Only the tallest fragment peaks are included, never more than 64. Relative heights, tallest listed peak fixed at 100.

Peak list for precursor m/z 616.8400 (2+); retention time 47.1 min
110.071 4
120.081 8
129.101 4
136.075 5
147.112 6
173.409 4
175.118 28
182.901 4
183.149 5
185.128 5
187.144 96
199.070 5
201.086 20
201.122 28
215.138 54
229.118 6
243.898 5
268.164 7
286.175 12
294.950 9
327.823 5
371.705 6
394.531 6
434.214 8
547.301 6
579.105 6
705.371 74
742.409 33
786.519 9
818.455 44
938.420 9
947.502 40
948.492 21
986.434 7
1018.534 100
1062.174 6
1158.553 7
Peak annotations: [(175.118, "y1"), (185.128, "int LA"), (187.144, "a2"), (201.086, "int AE"), (201.122, "int LS"), (215.138, "b2"), (268.164, "b3-H2O"), (286.175, "b3"), (434.214, "y3"), (547.301, "y4"), (705.371, "y6"), (818.455, "y7"), (947.502, "y8"), (1018.534, "y9")]
Rank 1: TLAELSALMQR [90%]
Modified residues: none | Formula: C52H93N15O17S | Calculated monoisotopic mass: 1231.6595 Da | Protein match: Zinc transporter ZIP4 (SLC39A4, Q6P5W5) | Location: 220-230 | Organism: Homo sapiens | Neutral mass: 1231.665 Da | Residues the ladder does not order: T1-L2, S6-A7, M9-Q10

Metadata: Source species: Homo sapiens. Fragmentation mode: HCD.